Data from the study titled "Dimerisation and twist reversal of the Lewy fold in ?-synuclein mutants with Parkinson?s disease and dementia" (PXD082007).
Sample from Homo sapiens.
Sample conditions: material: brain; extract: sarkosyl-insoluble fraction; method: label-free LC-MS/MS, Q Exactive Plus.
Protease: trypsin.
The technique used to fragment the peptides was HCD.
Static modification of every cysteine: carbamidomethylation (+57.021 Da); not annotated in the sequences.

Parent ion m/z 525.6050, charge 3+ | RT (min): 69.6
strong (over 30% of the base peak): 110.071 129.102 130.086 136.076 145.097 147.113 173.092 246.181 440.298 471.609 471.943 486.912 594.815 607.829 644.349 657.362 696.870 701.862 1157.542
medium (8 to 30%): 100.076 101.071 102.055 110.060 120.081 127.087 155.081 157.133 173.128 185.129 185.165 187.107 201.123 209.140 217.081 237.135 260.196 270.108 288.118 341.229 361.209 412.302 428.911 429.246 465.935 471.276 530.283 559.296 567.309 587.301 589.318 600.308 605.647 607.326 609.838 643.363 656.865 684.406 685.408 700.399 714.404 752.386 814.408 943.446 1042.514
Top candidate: ATDVASRGLDVEDVK (prob. 0.99)
Modifications: none
Elemental formula: C65H111N19O26
Calculated monoisotopic mass: 1573.7948 Da
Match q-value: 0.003
Annotation:
ion	m/z
y1	147.113
y2	246.181
y3	361.209
y5	589.318
y10^2+	559.296
y11^2+	594.815
y12^2+	644.349
y13^2+	701.862
y14^2+	752.386
b2	173.092
b3	288.118
y1-H2O	129.102
y1-NH3	130.086
b2-H2O	155.081
b3-H2O	270.108
a2	145.097
immonium E	102.055